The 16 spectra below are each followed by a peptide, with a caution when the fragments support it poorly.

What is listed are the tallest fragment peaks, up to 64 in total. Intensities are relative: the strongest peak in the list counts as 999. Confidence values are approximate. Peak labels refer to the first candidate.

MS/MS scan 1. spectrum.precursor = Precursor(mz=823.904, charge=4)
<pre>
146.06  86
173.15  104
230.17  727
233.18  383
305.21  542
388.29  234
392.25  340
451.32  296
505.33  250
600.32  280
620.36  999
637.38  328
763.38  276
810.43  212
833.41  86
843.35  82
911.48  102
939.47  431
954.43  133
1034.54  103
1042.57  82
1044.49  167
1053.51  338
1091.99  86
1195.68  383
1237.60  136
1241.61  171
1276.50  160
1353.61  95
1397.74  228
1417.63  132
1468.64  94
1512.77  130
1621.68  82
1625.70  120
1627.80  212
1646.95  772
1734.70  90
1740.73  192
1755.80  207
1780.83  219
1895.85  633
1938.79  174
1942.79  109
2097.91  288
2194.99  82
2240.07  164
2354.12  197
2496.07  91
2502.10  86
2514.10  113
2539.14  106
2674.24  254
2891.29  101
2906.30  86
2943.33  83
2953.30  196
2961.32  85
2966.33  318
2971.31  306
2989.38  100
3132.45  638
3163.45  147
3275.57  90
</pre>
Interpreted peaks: 305.21 is cleaved tag | 392.25 is b_1 | 451.32 is y_1 | 505.33 is b_2 | 600.32 is y_2 | 620.36 is b_3 | 763.38 is y_3 | 810.43 is b_4 | 833.41 is b_11++ | 911.48 is a_5 | 939.47 is b_5 | 1053.51 is b_6 | 1195.68 is y_4 | 1397.74 is y_6 | 1512.77 is y_7 | 1627.80 is y_8 | 1780.83 is b_12 | 1895.85 is b_13 | 2097.91 is b_15 | 2240.07 is y_13 | 2354.12 is y_14
Suggested sequence: [+304.2071]-SLDW[+3.9949]ENPTEREDDSDK[+304.2071]YC[+45.9877]K[+304.2071]
ID confidence: low
Observed mass: 3291.587 Da

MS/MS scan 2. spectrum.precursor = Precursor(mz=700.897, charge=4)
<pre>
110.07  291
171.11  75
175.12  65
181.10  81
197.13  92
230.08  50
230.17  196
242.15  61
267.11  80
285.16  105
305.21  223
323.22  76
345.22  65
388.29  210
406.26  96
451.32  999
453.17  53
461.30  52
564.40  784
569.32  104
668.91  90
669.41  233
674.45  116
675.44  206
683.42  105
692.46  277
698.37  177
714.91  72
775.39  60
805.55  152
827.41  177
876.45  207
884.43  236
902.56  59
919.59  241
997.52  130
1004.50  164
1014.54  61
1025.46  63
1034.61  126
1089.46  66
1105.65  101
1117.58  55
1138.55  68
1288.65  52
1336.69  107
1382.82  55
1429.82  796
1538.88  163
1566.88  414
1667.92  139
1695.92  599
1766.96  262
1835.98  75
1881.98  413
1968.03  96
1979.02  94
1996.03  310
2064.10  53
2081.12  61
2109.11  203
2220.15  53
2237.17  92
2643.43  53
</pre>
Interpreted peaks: 110.07 is imm(H) | 171.11 is GL internal | 230.08 is N[Deamidated]N internal | 242.15 is LQ internal | 267.11 is HE internal | 305.21 is cleaved tag | 406.26 is b_1 | 451.32 is y_1 | 453.17 is HEAN[Deamidated] internal | 564.40 is y_2 | 569.32 is b_2 | 674.45 is y_3-H2O | 675.44 is y_3-NH3 | 692.46 is y_3 | 698.37 is b_3 | 805.55 is y_4 | 827.41 is b_4 | 884.43 is b_5 | 902.56 is y_5-NH3 | 919.59 is y_5 | 997.52 is b_6 | 1034.61 is y_6 | 1105.65 is y_7 | 1429.82 is b_7 | 1538.88 is a_8 | 1566.88 is b_8 | 1667.92 is a_9 | 1695.92 is b_9 | 1766.96 is b_10 | 1881.98 is b_11 | 1968.03 is a_12 | 1996.03 is b_12 | 2081.12 is a_13 | 2109.11 is b_13 | 2220.15 is b_14-NH3 | 2237.17 is b_14
Suggested sequence: [TMTpro]-TYEEGLK[TMTpro]HEAN[Deamidated]NLQLK[TMTpro]
ID confidence: high
Also possible: [TMTpro]-TYEEGLK[TMTpro]HEANN[Deamidated]LQLK[TMTpro], very low
Localization is not certain.
PTMs: a TMTpro tag on the N-terminus, a TMTpro tag on K7, deamidation on N11 and a TMTpro tag on K16 | Molecular formula: C106[13C]21H205N25[15N]6O38 | Observed mass: 2799.559 Da

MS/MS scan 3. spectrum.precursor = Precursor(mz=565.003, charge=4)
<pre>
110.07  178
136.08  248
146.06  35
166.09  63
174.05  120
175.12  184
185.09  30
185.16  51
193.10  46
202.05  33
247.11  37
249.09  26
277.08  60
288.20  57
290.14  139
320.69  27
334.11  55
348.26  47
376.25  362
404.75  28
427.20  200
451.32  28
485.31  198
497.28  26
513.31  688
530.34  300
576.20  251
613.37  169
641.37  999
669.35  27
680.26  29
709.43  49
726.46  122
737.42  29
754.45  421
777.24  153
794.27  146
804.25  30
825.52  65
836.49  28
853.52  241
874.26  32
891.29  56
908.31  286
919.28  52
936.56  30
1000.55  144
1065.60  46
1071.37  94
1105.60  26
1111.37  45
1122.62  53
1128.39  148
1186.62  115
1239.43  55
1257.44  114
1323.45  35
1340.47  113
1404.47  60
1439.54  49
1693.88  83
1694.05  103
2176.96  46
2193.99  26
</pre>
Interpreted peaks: 110.07 is imm(H) | 136.08 is imm(Y) | 175.12 is y_1 | 247.11 is VM[+15.9949] internal | 249.09 is M[+15.9949]E-CO internal | 277.08 is M[+15.9949]E internal | 290.14 is y_2 | 334.11 is M[+15.9949]EG internal | 348.26 is a_1 | 376.25 is b_1 | 427.20 is y_3 | 485.31 is a_2 | 513.31 is b_2 | 576.20 is y_4 | 613.37 is a_3 | 641.37 is b_3 | 726.46 is a_4 | 737.42 is b_4-NH3 | 754.45 is b_4 | 777.24 is y_5-NH3 | 794.27 is y_5 | 825.52 is a_5 | 836.49 is b_5-NH3 | 853.52 is b_5 | 891.29 is y_6-NH3 | 908.31 is y_6 | 936.56 is b_6-CH4SO | 1000.55 is b_6 | 1065.60 is b_7-CH4SO | 1071.37 is y_7 | 1111.37 is y_8-NH3 | 1122.62 is b_8-CH4SO | 1128.39 is y_8 | 1186.62 is b_8 | 1239.43 is y_9-H2O | 1257.44 is y_9 | 1340.47 is y_10-CH4SO | 1404.47 is y_10 | 1439.54 is y_11-CH4SO
Suggested sequence: [+304.2071]-AHQLVM[+15.9949]EGYNW[+31.9898]C[+45.9877]HDR
ID confidence: low
Observed mass: 2255.983 Da

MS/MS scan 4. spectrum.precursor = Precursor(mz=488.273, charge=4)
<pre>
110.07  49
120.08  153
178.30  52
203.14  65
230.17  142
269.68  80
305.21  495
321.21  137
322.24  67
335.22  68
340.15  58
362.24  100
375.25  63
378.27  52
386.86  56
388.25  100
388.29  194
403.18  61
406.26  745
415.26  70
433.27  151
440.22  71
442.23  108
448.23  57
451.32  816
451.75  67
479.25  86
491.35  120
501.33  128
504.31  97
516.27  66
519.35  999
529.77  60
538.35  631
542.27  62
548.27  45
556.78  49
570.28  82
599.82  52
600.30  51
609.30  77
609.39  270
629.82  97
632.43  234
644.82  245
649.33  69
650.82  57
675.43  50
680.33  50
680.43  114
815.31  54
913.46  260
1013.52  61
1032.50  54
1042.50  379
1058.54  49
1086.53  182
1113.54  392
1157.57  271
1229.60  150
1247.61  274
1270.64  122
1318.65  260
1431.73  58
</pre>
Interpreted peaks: 269.68 is y_2++ | 305.21 is cleaved tag | 378.27 is a_1 | 388.25 is y_5-H2O++ | 406.26 is b_1 | 451.32 is y_1 | 491.35 is a_2 | 501.33 is b_2-H2O | 516.27 is y_7++ | 519.35 is b_2 | 538.35 is y_2 | 609.39 is y_3 | 632.43 is b_3 | 650.82 is y_10-H2O++ | 680.43 is y_4 | 1058.54 is a_7 | 1086.53 is b_7 | 1157.57 is b_8 | 1229.60 is y_9-H2O | 1247.61 is y_9 | 1270.64 is b_9 | 1318.65 is y_10 | 1431.73 is y_11
Suggested sequence: [TMTpro]-TLLASEEAIAASK[TMTpro] plus a calcium ion in place of two protons (+37.947 Da), site not determined
ID confidence: high
Observed mass: 1949.063 Da

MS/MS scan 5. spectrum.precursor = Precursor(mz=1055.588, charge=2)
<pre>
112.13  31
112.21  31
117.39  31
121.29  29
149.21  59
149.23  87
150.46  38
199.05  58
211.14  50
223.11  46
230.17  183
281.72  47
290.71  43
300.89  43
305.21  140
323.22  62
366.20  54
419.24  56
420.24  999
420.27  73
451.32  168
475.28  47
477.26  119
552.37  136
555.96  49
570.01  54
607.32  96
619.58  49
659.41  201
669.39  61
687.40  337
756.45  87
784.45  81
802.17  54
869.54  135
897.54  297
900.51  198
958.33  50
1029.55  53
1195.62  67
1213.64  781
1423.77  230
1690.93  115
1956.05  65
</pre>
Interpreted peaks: 211.14 is PL internal | 305.21 is cleaved tag | 420.24 is b_1 | 451.32 is y_1 | 477.26 is b_2 | 552.37 is y_2 | 607.32 is y_9++ | 659.41 is a_4 | 669.39 is b_4-H2O | 687.40 is b_4 | 756.45 is y_4 | 784.45 is b_5 | 869.54 is a_6 | 897.54 is b_6 | 900.51 is y_6 | 1029.55 is y_7 | 1195.62 is y_9-H2O | 1213.64 is y_9 | 1423.77 is y_11 | 1690.93 is y_14
Suggested sequence: [TMTpro]-N[Deamidated]GPLPIPSEGSGFTK[TMTpro]
ID confidence: very high
PTMs: a TMTpro tag on the N-terminus, deamidation on N1 and a TMTpro tag on K15 | Molecular formula: C83[13C]14H154N18[15N]4O29 | Observed mass: 2109.161 Da

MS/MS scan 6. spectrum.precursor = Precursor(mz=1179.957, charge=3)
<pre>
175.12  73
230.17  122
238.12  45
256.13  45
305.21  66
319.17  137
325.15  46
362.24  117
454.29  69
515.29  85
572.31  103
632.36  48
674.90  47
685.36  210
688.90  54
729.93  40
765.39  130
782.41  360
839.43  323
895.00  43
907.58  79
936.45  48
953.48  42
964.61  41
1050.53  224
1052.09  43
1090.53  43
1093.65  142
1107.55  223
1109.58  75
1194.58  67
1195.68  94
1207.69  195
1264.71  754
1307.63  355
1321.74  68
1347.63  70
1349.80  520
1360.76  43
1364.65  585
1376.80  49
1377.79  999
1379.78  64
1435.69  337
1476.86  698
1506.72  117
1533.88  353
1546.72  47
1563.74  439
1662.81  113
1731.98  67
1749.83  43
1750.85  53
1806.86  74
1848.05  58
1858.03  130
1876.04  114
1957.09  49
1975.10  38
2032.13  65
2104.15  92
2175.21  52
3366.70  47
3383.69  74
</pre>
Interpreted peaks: 175.12 is y_1 | 238.12 is GPT-H2O internal | 256.13 is GPT internal | 305.21 is cleaved tag | 319.17 is y_3 | 325.15 is GPP[Oxidation]G internal | 362.24 is b_1 | 454.29 is b_3++ | 515.29 is y_5 | 572.31 is y_6 | 685.36 is y_7 | 729.93 is b_9-H2O++ | 765.39 is y_8-NH3 | 782.41 is y_8 | 839.43 is y_9 | 895.00 is b_13++ | 907.58 is b_3 | 936.45 is y_10-NH3 | 953.48 is y_10 | 964.61 is b_4 | 1050.53 is y_11 | 1052.09 is b_17++ | 1090.53 is y_12-NH3 | 1093.65 is b_5 | 1107.55 is y_12 | 1194.58 is y_13 | 1207.69 is b_6 | 1264.71 is b_7 | 1307.63 is y_14 | 1347.63 is y_15-NH3 | 1349.80 is a_8 | 1360.76 is b_8-NH3 | 1364.65 is y_15 | 1377.79 is b_8 | 1435.69 is y_16 | 1476.86 is b_9 | 1506.72 is y_17 | 1533.88 is b_10 | 1546.72 is y_18-NH3 | 1563.74 is y_18 | 1662.81 is y_19 | 1731.98 is b_12 | 1806.86 is y_21 | 1848.05 is a_14 | 1858.03 is b_14-H2O | 1876.04 is b_14 | 1957.09 is b_15-H2O | 1975.10 is b_15 | 2032.13 is b_16
Suggested sequence: [TMTpro]-GP[Oxidation]K[TMTpro]GENGIVGPTGSVGAAGP[Oxidation]SGPNGPP[Oxidation]GPVGSR
ID confidence: moderate
Observed mass: 3536.849 Da

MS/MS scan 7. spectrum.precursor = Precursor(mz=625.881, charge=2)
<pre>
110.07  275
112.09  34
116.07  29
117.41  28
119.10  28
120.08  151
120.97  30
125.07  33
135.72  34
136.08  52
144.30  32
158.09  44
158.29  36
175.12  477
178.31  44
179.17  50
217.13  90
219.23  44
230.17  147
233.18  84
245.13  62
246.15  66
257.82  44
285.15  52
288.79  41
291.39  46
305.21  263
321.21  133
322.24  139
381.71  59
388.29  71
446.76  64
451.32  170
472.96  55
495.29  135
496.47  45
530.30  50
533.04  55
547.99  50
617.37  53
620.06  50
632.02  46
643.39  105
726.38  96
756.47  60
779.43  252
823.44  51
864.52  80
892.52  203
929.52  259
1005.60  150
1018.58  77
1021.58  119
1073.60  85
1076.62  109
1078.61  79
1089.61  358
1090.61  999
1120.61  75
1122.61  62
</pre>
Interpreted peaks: 112.09 is imm(R-NH3) | 158.09 is y_1-NH3 | 175.12 is y_1 | 246.15 is y_2 | 285.15 is LGN internal | 305.21 is cleaved tag | 495.29 is b_1 | 617.37 is p-NH3++ | 643.39 is y_6 | 756.47 is y_7 | 779.43 is b_4 | 864.52 is a_5 | 892.52 is b_5 | 1005.60 is b_6
Suggested sequence: [TMTpro]-W[Trp->Kynurenin]LGNLLAR
ID confidence: high
PTMs: a TMTpro tag on the N-terminus and oxidation to kynurenine on W1 | Molecular formula: C51[13C]7H96N14[15N]2O14 | Observed mass: 1249.747 Da

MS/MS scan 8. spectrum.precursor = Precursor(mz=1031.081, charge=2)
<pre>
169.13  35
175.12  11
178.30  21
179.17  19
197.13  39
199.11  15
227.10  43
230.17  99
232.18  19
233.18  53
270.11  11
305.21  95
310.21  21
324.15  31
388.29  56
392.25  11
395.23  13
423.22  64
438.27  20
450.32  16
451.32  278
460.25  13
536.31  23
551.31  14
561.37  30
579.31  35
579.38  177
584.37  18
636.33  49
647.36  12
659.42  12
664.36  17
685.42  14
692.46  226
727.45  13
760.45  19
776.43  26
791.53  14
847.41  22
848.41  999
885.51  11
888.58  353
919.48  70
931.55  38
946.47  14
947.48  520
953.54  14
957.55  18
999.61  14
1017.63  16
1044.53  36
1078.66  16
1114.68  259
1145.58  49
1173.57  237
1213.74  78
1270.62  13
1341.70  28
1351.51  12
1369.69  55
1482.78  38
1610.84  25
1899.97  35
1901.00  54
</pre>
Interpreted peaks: 169.13 is VP-CO internal | 197.13 is VP internal | 199.11 is PE-CO internal | 227.10 is PE internal | 270.11 is GPD internal | 305.21 is cleaved tag | 310.21 is PVL internal | 324.15 is PEP internal | 423.22 is VPEP internal | 438.27 is PVLQ internal | 451.32 is y_1 | 536.31 is PEPVL internal | 551.31 is a_2 | 561.37 is y_2-H2O | 579.31 is b_2 | 579.38 is y_2 | 636.33 is b_3 | 664.36 is PEPVLQ internal | 692.46 is y_3 | 791.53 is y_4 | 848.41 is b_5 | 888.58 is y_5 | 919.48 is a_6 | 947.48 is b_6 | 999.61 is y_6-H2O | 1017.63 is y_6 | 1044.53 is b_7 | 1114.68 is y_7 | 1145.58 is a_8 | 1173.57 is b_8 | 1213.74 is y_8 | 1270.62 is b_9 | 1341.70 is a_10 | 1369.69 is b_10 | 1482.78 is b_11 | 1610.84 is b_12
Suggested sequence: [TMTpro]-Q[Ammonia-loss]YGPDVPEPVLQK[TMTpro]
ID confidence: moderate
Observed mass: 2060.147 Da

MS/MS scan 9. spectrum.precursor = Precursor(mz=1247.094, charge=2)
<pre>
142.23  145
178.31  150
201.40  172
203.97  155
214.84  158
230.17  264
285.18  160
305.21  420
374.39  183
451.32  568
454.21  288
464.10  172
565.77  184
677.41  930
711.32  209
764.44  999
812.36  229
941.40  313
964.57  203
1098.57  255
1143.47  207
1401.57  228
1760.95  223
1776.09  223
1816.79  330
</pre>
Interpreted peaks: 305.21 is cleaved tag | 451.32 is y_1 | 454.21 is b_1 | 677.41 is y_3 | 764.44 is y_4 | 812.36 is b_4 | 941.40 is b_5
Suggested sequence: [+304.2071]-C[+45.9877]QETESNEEQSISPEK[+304.2071] with an M+1 precursor
ID confidence: high
Observed mass: 2492.173 Da (M+1 peak)

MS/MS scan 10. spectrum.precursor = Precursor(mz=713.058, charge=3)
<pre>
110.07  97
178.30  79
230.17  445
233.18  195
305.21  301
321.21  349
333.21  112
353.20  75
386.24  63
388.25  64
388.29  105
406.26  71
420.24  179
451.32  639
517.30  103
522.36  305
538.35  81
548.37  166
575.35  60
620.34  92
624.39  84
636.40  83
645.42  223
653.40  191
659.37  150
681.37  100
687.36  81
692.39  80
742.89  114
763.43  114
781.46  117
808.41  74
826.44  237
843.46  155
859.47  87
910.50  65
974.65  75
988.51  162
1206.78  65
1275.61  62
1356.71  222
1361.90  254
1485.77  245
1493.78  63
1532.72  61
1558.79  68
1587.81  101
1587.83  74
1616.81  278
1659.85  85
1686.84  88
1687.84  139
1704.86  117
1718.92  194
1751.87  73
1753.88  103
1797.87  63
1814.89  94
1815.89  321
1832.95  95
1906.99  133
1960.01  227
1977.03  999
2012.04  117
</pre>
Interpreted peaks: 305.21 is cleaved tag | 420.24 is b_1 | 451.32 is y_1 | 522.36 is y_2 | 653.40 is y_3 | 659.37 is a_4 | 687.36 is b_4 | 742.89 is b_11++ | 781.46 is y_4 | 808.41 is b_12++ | 826.44 is b_5-NH3 | 843.46 is b_5 | 859.47 is y_13++ | 910.50 is y_5 | 1356.71 is b_10 | 1686.84 is b_13 | 1687.84 is b_13 isotope
Suggested sequence: [TMTpro]-DN[Ammonia-loss]GIRPSSLEQMAK[TMTpro]
ID confidence: moderate
Observed mass: 2136.152 Da

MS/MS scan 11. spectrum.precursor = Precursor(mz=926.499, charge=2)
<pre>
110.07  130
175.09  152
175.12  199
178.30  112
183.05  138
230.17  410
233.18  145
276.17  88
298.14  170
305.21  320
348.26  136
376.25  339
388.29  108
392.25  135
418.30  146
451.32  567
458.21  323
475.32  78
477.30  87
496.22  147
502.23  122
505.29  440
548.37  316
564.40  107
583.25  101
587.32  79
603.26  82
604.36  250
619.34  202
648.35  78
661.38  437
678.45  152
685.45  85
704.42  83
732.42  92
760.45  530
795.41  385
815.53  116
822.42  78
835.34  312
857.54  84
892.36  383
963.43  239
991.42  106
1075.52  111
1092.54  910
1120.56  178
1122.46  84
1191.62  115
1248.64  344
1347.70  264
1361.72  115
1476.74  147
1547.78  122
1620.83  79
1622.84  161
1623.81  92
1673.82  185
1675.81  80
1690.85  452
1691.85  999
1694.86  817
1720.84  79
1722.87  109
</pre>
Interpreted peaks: 175.12 is y_1 | 276.17 is y_2 | 298.14 is PAE internal | 305.21 is cleaved tag | 348.26 is a_1 | 376.25 is b_1 | 477.30 is a_2 | 502.23 is PAEFG internal | 505.29 is b_2 | 604.36 is b_3 | 648.35 is y_5 | 661.38 is b_4 | 760.45 is b_5 | 795.41 is y_6 | 1075.52 is y_9-NH3 | 1092.54 is y_9 | 1191.62 is y_10 | 1248.64 is y_11 | 1347.70 is y_12 | 1476.74 is y_13
Suggested sequence: [TMTpro]-AEVGVPAEFGIW[Oxidation]TR
ID confidence: moderate
Observed mass: 1850.983 Da

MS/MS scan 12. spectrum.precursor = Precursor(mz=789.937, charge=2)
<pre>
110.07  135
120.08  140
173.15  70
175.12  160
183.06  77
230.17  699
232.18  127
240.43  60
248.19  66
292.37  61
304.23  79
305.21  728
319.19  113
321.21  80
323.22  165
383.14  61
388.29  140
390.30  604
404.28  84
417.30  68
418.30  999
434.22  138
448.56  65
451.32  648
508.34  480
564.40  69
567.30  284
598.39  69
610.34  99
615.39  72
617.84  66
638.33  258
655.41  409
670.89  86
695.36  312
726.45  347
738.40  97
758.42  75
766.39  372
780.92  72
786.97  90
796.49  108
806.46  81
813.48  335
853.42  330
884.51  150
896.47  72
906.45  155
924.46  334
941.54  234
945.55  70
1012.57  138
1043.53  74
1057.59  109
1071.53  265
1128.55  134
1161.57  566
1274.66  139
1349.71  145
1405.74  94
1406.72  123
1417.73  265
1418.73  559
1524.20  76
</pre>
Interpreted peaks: 120.08 is imm(F) | 305.21 is cleaved tag | 390.30 is a_1 | 418.30 is b_1 | 451.32 is y_1 | 508.34 is y_2 | 567.30 is b_2 | 610.34 is a_3 | 638.33 is b_3 | 655.41 is y_3 | 695.36 is b_4 | 726.45 is y_4 | 738.40 is a_5 | 766.39 is b_5 | 780.92 is p-H2O++ | 813.48 is y_5 | 853.42 is b_6 | 884.51 is y_6 | 896.47 is a_7 | 906.45 is b_7-H2O | 924.46 is b_7 | 941.54 is y_7 | 1012.57 is y_8 | 1043.53 is a_8 | 1071.53 is b_8 | 1128.55 is b_9 | 1161.57 is y_9
Suggested sequence: [+304.2071]-IC[+45.9877]AGASAFGK[+304.2071]
ID confidence: high
Observed mass: 1577.859 Da

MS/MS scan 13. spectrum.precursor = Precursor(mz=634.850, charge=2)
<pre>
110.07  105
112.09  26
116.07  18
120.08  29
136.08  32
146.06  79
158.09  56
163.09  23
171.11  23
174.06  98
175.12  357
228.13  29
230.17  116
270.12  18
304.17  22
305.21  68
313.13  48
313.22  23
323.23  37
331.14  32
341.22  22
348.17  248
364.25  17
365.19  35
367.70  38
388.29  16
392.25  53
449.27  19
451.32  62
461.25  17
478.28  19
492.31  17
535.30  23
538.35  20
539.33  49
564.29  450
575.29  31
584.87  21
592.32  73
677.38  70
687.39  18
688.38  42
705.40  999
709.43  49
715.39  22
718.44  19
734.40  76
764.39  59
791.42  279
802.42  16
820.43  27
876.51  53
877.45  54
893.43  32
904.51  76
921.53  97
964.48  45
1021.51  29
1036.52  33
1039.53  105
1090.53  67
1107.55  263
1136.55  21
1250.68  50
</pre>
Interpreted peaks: 112.09 is imm(R-NH3) | 158.09 is y_1-NH3 | 171.11 is IG internal | 175.12 is y_1 | 228.13 is IGG internal | 304.17 is LW[Trp->Kynurenin] internal | 305.21 is cleaved tag | 341.22 is IGGL internal | 348.17 is y_2-NH3 | 364.25 is a_1 | 365.19 is y_2 | 392.25 is b_1 | 449.27 is b_2 | 461.25 is y_3-NH3 | 478.28 is y_3 | 535.30 is y_4 | 564.29 is b_3 | 575.29 is y_5-NH3 | 592.32 is y_5 | 677.38 is b_4 | 688.38 is y_6-NH3 | 705.40 is y_6 | 734.40 is b_5 | 791.42 is b_6 | 802.42 is y_7-H2O | 820.43 is y_7 | 876.51 is a_7 | 877.45 is y_8 | 904.51 is b_7
Suggested sequence: [TMTpro]-SGDIGGLW[Trp->Kynurenin]R
ID confidence: high
PTMs: a TMTpro tag on the N-terminus and oxidation to kynurenine on W8 | Molecular formula: C49[13C]7H90N14[15N]2O17 | Observed mass: 1267.685 Da

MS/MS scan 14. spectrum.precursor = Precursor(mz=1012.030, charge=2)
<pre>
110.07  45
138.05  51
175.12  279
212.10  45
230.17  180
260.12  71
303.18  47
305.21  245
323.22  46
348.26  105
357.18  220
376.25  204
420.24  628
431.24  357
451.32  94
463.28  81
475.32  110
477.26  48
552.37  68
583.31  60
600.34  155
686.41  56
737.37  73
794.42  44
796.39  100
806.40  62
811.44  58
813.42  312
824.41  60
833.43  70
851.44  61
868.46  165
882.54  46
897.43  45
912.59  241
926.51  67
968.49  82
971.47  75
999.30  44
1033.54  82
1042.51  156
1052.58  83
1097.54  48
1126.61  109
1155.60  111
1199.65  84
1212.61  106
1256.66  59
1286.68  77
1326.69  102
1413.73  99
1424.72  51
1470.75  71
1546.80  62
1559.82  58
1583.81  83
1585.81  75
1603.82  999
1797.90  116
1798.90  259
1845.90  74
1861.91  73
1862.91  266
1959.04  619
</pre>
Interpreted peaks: 175.12 is y_1 | 212.10 is PN internal | 303.18 is y_2 | 305.21 is cleaved tag | 420.24 is b_1 | 477.26 is b_2 | 583.31 is y_5-NH3 | 600.34 is y_5 | 737.37 is b_4 | 806.40 is b_5-H2O | 811.44 is y_7 | 824.41 is b_5 | 851.44 is y_8-NH3 | 868.46 is y_8 | 971.47 is b_6 | 1042.51 is b_7 | 1052.58 is y_10 | 1155.60 is b_8 | 1199.65 is y_11 | 1212.61 is b_9 | 1286.68 is y_12 | 1546.80 is y_14 | 1585.81 is y_15-H2O | 1603.82 is y_15
Suggested sequence: [TMTpro]-N[Deamidated]GPYSFALGPNPTVQR
ID confidence: very high
PTMs: a TMTpro tag on the N-terminus and deamidation on N1 | Molecular formula: C85[13C]7H140N22[15N]2O27 | Observed mass: 2022.045 Da

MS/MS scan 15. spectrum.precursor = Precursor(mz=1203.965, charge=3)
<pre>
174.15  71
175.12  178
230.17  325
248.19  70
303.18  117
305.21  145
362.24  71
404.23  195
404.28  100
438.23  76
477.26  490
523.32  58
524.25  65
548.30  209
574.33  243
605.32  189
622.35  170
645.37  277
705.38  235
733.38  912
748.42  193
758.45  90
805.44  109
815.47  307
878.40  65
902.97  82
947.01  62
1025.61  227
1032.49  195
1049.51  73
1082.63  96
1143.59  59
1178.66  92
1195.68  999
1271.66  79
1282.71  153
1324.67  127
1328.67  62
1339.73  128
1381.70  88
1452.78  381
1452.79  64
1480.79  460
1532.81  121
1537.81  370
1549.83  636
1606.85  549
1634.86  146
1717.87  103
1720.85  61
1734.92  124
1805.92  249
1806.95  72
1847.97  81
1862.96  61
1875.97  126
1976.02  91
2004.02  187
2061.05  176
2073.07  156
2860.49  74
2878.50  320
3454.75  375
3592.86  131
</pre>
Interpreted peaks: 175.12 is y_1 | 303.18 is y_3 | 305.21 is cleaved tag | 362.24 is b_1 | 404.23 is y_4 | 438.23 is P[Oxidation]GPLG internal | 477.26 is b_2 | 524.25 is P[Oxidation]GAQGP internal | 548.30 is b_3 | 574.33 is y_6 | 605.32 is b_4 | 645.37 is y_7 | 705.38 is a_5 | 733.38 is b_5 | 758.45 is y_8 | 815.47 is y_9 | 902.97 is b_13++ | 1025.61 is y_11 | 1032.49 is b_8 | 1082.63 is y_12 | 1178.66 is y_13-NH3 | 1195.68 is y_13 | 1282.71 is y_14 | 1339.73 is y_15 | 1452.78 is y_16 | 1532.81 is y_17-NH3 | 1549.83 is y_17 | 1606.85 is y_18 | 1634.86 is b_11 | 1717.87 is y_19-NH3 | 1734.92 is y_19 | 1847.97 is a_14 | 1862.96 is y_21 | 1875.97 is b_14 | 1976.02 is y_22 | 2004.02 is b_15 | 2061.05 is b_16 | 2860.49 is y_28-NH3
Suggested sequence: [TMTpro]-GDAGQP[Oxidation]GEK[TMTpro]GP[Oxidation]P[Oxidation]GAQGPP[Oxidation]GSP[Oxidation]GPLGIAGLTGAR
ID confidence: moderate
Observed mass: 3608.873 Da

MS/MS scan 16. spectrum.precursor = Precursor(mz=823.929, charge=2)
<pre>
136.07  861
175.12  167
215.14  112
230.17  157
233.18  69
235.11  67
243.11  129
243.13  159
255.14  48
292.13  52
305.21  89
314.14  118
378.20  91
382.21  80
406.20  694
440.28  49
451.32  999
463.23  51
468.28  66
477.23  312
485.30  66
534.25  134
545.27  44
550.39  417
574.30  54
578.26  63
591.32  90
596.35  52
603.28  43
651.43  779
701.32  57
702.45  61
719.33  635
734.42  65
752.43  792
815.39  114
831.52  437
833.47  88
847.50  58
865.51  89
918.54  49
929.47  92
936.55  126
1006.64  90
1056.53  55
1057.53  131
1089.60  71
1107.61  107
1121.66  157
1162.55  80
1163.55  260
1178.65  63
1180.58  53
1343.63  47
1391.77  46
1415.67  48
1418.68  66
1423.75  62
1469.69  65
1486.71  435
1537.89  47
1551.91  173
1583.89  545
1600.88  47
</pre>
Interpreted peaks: 136.07 is imm(Y) | 175.12 is y_1 | 305.21 is cleaved tag | 440.28 is a_1 | 468.28 is b_1 | 574.30 is y_5-NH3 | 591.32 is y_5 | 815.39 is b_3 | 1056.53 is b_5 | 1162.55 is y_9-NH3
Suggested sequence: [TMTpro]-YW[Dioxidation]EIQPATFR
ID confidence: low
Observed mass: 1645.843 Da

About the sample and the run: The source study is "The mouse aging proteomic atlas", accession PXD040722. In terms of species, the sample is from Mus musculus. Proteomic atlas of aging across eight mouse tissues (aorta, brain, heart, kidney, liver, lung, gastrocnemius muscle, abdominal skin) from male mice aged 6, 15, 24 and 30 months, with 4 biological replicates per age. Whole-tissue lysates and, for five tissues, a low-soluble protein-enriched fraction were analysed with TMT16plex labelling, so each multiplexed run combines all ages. Protein cleavage by trypsin. The measurements were made on Orbitrap Fusion Lumos.